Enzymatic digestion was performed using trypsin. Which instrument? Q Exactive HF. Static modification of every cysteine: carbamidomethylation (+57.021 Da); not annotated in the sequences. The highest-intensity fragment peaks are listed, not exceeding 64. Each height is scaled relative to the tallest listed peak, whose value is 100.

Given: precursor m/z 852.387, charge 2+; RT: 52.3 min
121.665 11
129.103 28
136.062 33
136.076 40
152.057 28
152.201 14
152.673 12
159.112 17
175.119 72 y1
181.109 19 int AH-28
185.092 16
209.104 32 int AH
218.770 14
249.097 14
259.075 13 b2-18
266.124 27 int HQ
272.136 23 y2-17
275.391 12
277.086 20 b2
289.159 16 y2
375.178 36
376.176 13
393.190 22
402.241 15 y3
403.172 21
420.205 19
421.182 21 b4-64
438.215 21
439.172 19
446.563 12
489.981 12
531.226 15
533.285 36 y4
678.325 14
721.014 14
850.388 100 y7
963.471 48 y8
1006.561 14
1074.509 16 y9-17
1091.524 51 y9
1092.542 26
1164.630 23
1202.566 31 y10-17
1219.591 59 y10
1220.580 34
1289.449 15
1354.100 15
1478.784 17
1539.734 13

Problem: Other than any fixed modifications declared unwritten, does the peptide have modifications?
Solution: Yes, report oxidation on M2.

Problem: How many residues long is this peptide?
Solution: A total of 14 residues.

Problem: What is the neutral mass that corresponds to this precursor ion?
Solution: The value is 1702.759 Da, the product of (m/z − 1.00728) and 2.

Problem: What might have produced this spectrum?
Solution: EM(ox)AHQQIGMEMLNR - secure

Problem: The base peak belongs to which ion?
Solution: The peak at m/z 850.388 is assigned to y7, which represents the last 7 residues (GMEMLNR), charge 1+.

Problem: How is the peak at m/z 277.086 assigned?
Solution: Assignment for m/z 277.086: b2, i.e. the first 2 residues (EM), charge 1+.

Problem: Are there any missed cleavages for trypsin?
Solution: No, none.